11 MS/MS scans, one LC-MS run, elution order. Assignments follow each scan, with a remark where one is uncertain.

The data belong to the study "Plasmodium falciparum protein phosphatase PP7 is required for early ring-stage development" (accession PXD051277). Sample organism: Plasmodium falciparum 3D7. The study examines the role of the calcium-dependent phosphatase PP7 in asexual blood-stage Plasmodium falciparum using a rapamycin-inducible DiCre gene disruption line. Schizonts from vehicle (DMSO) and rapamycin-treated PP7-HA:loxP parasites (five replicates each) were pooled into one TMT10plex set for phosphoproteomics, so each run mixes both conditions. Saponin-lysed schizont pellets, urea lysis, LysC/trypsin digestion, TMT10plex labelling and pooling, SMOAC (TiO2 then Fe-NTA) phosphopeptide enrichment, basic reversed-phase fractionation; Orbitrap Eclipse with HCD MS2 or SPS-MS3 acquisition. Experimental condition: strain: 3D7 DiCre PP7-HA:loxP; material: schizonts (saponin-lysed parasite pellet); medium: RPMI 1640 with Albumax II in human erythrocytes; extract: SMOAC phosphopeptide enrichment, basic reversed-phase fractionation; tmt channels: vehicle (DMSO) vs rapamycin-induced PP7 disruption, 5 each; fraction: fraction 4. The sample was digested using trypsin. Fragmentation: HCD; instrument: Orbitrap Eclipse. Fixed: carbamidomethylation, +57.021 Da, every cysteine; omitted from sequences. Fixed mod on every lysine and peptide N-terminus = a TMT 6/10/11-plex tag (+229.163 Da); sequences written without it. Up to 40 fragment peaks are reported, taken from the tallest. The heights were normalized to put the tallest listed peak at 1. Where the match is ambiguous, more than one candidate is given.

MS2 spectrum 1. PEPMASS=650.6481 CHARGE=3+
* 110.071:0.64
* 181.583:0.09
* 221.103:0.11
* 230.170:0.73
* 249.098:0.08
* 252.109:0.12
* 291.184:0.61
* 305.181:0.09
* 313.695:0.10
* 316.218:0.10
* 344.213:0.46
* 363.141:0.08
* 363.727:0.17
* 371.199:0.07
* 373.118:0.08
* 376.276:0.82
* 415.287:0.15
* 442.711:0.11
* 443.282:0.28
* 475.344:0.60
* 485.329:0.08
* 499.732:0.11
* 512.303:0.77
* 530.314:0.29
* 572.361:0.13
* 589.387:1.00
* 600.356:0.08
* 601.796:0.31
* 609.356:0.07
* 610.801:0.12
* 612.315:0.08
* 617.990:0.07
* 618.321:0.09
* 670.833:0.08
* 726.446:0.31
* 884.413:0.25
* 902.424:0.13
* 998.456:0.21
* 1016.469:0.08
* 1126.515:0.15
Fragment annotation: imm H 110.071, tag ion 230.170, int(HN) 252.109, a1+ 316.218, b1+ 344.213, y4++ 363.727, int(PCD) 373.118, y1+ 376.276, a2+ 415.287, b2+ 443.282, y2+ 475.344, b3-H3PO4+ 512.303, y3-NH3+ 572.361, y3+ 589.387, b4-H3PO4+ 609.356, parent-H3PO4+++ 617.990, parent-H3PO4+++ isotope 618.321, y9++ 670.833, y4+ 726.446, b6-H3PO4+ 884.413, b7-H3PO4+ 998.456, b8-H3PO4+ 1126.515
Candidate: NVS(+79.97)PCDNQHNVK (99%)

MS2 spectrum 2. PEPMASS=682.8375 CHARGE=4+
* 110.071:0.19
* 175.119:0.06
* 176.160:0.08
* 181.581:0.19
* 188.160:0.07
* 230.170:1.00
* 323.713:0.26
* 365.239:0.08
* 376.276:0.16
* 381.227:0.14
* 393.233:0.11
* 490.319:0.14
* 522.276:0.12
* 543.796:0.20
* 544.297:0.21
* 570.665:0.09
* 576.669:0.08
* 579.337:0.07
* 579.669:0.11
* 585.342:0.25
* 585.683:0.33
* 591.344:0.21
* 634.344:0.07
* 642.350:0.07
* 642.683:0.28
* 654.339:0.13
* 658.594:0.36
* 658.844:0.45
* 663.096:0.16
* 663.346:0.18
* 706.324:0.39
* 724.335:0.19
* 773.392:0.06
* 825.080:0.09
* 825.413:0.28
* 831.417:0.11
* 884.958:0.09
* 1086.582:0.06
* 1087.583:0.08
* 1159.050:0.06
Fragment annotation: imm H 110.071, tag ion 230.170, y3++ 323.713, a1+ 365.239, y1+ 376.276, y4++ 381.227, b1+ 393.233, y2+ 490.319, b2+ 522.276, y7++ 543.796, y7++ isotope 544.297, b4-H2O+ 706.324, b4+ 724.335, y7+ 1086.582, y7+ isotope 1087.583
Candidate: YESDHNT(+79.97)KEPNNDRNK (85%); else YES(+79.97)DHNTKEPNNDRNK (15%)
These differ only in where the modification sits.

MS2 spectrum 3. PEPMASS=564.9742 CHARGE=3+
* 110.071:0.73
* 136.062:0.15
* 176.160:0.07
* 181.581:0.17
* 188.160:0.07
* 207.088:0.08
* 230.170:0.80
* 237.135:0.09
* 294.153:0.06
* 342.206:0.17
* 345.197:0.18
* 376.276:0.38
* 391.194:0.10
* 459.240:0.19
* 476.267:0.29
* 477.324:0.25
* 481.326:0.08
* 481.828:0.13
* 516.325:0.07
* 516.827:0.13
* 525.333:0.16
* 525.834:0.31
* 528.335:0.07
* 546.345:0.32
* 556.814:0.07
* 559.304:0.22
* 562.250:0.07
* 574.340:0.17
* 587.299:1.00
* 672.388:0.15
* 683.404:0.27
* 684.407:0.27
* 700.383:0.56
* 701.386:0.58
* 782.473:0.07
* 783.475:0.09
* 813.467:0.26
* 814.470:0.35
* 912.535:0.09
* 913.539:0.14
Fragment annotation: imm H 110.071, tag ion 230.170, int(VH) 237.135, y4-H3PO4++ 342.206, b1+ 345.197, y1+ 376.276, y4++ 391.194, b2+ 459.240, y2+ 477.324, y3-H3PO4+ 546.345, parent-NH3+++ 559.304, b3+ 587.299, a4+ 672.388, y4-H3PO4+ 683.404, b4+ 700.383, y5-H3PO4+ 782.473, b5+ 813.467, b6+ 912.535
Candidate: DNQIIVHS(+79.97)TK (98%)

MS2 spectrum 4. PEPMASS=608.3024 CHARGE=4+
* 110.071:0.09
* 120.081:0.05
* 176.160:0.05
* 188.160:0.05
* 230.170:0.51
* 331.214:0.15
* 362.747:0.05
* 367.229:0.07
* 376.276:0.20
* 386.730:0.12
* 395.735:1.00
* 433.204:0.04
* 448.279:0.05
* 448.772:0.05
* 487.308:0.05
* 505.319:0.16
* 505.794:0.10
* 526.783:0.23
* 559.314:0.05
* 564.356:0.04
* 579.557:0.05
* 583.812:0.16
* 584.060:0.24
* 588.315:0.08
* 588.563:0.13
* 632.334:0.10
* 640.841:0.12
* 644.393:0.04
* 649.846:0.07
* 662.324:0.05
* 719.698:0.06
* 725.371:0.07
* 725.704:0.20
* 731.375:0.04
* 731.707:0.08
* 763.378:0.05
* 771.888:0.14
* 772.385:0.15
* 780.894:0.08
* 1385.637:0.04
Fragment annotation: imm H 110.071, imm F 120.081, tag ion 230.170, y3++ 331.214, b2++ 362.747, b1+ 367.229, y1+ 376.276, y4-H2O++ 386.730, y4++ 395.735, b4++ 448.279, y2-H2O+ 487.308, y2+ 505.319, y6++ 526.783, parent-H3PO4++++ 583.812, parent-H3PO4++++ isotope 584.060, b8-H3PO4++ 640.841, y3-NH3+ 644.393, y9-H3PO4++ 662.324, b10-H3PO4++ 771.888, b10-H3PO4++ isotope 772.385
Candidate: HKGNNSS(+79.97)DFDEREK (45%); else HKGNNS(+79.97)SDFDEREK (45%)
These differ only in where the modification sits.

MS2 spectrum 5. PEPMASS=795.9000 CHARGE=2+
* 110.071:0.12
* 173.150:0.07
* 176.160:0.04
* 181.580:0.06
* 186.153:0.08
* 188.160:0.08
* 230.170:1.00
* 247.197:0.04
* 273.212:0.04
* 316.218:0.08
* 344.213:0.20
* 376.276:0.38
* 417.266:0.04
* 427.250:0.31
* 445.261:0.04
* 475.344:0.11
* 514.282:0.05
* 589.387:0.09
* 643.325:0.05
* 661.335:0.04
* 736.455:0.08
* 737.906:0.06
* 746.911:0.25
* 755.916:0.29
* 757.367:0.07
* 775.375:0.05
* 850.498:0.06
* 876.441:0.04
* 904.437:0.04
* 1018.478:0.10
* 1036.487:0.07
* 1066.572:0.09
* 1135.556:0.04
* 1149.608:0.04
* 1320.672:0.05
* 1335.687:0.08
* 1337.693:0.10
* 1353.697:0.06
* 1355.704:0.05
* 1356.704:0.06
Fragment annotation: tag ion 230.170, a1+ 316.218, b1+ 344.213, y1+ 376.276, b2-H3PO4+ 427.250, y2+ 475.344, b3-H3PO4+ 514.282, y3+ 589.387, b4-H3PO4+ 643.325, y4+ 736.455, parent-H3PO4++ 746.911, b5-H3PO4+ 757.367, y5+ 850.498, b6-H3PO4+ 904.437, b7-H3PO4+ 1018.478, y7+ 1066.572, y8-H3PO4+ 1149.608
Candidate: NT(+79.97)SENFNVK (55%); else NTS(+79.97)ENFNVK (45%)
These differ only in where the modification sits.

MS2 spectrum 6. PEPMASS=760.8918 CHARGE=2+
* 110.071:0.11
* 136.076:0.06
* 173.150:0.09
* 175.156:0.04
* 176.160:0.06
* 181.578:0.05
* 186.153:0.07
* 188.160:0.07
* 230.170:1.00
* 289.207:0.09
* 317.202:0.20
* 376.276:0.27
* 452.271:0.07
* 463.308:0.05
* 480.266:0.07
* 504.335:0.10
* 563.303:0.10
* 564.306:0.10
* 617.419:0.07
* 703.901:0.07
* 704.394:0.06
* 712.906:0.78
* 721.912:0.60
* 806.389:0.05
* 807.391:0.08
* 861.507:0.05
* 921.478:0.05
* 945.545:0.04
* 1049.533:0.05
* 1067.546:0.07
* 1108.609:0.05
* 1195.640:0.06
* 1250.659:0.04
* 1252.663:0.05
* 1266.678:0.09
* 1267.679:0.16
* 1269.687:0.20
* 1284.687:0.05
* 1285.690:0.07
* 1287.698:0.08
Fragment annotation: imm Y 136.076, tag ion 230.170, a1+ 289.207, b1+ 317.202, y1+ 376.276, a2+ 452.271, b2+ 480.266, y2+ 504.335, b3-H3PO4+ 563.303, y3+ 617.419, b5-H3PO4+ 806.389
Candidate: SYT(+79.97)NELQK (99%)

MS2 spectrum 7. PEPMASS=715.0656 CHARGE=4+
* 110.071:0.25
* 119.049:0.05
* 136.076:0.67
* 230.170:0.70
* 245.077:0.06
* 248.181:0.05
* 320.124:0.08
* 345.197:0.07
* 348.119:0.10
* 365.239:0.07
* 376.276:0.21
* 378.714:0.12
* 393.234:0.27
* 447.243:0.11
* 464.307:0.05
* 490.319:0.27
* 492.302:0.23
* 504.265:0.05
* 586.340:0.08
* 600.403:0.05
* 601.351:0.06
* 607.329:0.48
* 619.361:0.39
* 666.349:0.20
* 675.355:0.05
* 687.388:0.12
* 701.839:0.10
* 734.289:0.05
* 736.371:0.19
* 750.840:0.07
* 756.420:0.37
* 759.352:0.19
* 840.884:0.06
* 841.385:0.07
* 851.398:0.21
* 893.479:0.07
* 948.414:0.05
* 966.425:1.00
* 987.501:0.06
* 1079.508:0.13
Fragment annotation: imm H 110.071, imm Y 136.076, tag ion 230.170, int(DE) 245.077, a1+ 365.239, y1+ 376.276, y4++ 378.714, b1+ 393.234, y5++ 447.243, a2+ 464.307, y2+ 490.319, b2+ 492.302, y6++ 504.265, y3-H2O+ 601.351, b3+ 607.329, y3+ 619.361, y9-H3PO4++ 701.839, b4+ 736.371, y4+ 756.420, y10-H3PO4++ 759.352, y11-H3PO4++ 840.884, y11-H3PO4++ isotope 841.385, b5+ 851.398, y5+ 893.479, b6-H2O+ 948.414, b6+ 966.425, b7+ 1079.508
Candidate: YVDEDDLYDS(+79.97)YYNHHENK (99%)

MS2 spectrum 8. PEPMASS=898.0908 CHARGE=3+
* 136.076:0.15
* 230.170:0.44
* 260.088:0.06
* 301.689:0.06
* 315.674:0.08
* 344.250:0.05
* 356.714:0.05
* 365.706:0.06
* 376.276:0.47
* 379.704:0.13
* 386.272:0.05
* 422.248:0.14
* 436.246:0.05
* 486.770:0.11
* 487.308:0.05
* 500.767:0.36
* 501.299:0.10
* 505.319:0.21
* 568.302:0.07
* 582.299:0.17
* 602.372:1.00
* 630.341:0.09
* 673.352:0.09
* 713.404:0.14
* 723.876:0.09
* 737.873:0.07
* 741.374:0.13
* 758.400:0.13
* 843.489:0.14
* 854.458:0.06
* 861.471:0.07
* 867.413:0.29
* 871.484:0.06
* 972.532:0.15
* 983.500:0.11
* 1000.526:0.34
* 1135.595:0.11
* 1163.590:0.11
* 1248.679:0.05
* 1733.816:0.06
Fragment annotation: imm Y 136.076, tag ion 230.170, int(SGD) 260.088, y3++ 301.689, b3++ 315.674, y4-H2O++ 356.714, y1+ 376.276, b4++ 379.704, b1+ 386.272, b5++ 436.246, y2-H2O+ 487.308, b6++ 500.767, b2+ 501.299, y2+ 505.319, b7++ 582.299, y3+ 602.372, b3+ 630.341, b9-H3PO4++ 673.352, y4-NH3+ 713.404, b10-H3PO4++ 737.873, b4-NH3+ 741.374, b4+ 758.400, a5+ 843.489, b5-NH3+ 854.458, y5+ 861.471, b13-H3PO4++ 867.413, b5+ 871.484, a6+ 972.532, b6-NH3+ 983.500, b6+ 1000.526, a7+ 1135.595, b7+ 1163.590, b13-H3PO4+ 1733.816
Candidate: RDEQIEYIS(+79.97)ESGDMQPEK (98%)

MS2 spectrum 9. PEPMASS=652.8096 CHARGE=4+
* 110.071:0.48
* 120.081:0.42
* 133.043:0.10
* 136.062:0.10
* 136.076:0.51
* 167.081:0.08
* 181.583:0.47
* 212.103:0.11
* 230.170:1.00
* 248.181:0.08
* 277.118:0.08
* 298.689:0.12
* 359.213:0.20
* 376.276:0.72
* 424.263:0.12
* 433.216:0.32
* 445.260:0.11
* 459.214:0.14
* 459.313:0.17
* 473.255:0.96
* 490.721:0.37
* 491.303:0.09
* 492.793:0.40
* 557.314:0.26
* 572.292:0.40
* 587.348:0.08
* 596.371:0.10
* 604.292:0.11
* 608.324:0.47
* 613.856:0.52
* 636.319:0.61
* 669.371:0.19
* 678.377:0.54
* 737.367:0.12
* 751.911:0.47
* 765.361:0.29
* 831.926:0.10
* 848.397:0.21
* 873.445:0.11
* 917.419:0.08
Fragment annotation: imm H 110.071, imm F 120.081, imm C(cam) 133.043, imm Y 136.076, tag ion 230.170, int(FE) 277.118, b1+ 359.213, y1+ 376.276, y5++ 424.263, a2+ 445.260, b2+ 473.255, y2+ 491.303, y6++ 492.793, y7++ 557.314, a3+ 608.324, y8++ 613.856, b3+ 636.319, y9-H2O++ 669.371, y9++ 678.377, a4+ 737.367, y10++ 751.911, b4+ 765.361, y11++ 831.926, b5-H3PO4+ 848.397, y12-H3PO4++ 873.445
Candidate: ENYET(+79.97)CFELEHSLRDK (99%)

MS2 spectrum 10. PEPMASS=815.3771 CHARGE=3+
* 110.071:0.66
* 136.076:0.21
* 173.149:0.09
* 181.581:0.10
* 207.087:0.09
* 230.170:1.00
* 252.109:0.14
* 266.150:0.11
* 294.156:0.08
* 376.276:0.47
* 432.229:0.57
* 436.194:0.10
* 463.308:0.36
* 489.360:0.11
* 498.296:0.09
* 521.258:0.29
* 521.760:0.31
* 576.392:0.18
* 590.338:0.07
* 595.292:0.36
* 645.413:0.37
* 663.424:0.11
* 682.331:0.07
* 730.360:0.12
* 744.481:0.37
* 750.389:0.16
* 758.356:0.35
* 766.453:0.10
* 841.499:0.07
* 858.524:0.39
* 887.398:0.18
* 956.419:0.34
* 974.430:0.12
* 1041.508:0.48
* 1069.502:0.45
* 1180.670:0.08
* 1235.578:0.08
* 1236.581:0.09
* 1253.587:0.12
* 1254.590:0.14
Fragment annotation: imm H 110.071, imm Y 136.076, tag ion 230.170, int(HN) 252.109, y1+ 376.276, b2+ 432.229, int(PSHN) 436.194, y2+ 463.308, y7-H3PO4++ 498.296, y3+ 576.392, y9-H3PO4++ 590.338, b3+ 595.292, y4-H3PO4+ 645.413, a4+ 730.360, y5-H3PO4+ 744.481, b4+ 758.356, y6-H3PO4+ 858.524, b5+ 887.398, b6-H3PO4+ 956.419, b7-H3PO4+ 1069.502, b9-H3PO4+ 1253.587, b9-H3PO4+ isotope 1254.590
Candidate: SDYYES(+79.97)IPSHNVS(+79.97)LSK (75%); else SDYYESIPS(+79.97)HNVS(+79.97)LSK (20%)
These differ only in where the modification sits.

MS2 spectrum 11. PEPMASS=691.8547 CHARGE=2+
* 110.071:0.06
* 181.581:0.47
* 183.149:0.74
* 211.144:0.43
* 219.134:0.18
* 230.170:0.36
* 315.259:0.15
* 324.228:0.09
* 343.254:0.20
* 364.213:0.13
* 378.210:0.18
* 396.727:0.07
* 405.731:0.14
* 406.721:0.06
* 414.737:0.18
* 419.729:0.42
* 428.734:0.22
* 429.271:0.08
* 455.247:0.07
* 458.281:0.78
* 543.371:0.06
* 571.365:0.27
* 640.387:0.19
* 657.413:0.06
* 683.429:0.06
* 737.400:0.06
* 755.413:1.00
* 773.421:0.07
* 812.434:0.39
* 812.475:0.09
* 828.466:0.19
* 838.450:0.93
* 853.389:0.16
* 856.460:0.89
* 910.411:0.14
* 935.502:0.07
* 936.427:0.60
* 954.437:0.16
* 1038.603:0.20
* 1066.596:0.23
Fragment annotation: int(PL-CO) 183.149, int(PL) 211.144, y2+ 219.134, tag ion 230.170, a1+ 315.259, int(PLL) 324.228, b1+ 343.254, y4+ 429.271, b2+ 458.281, a3+ 543.371, b3+ 571.365, b4-H3PO4+ 640.387, b5-H3PO4+ 755.413, b5+ 853.389, b6-H3PO4+ 856.460, b6-H2O+ 936.427, b6+ 954.437, b8-H3PO4+ 1066.596
Candidate: IDLS(+79.97)DTPLLS (99%)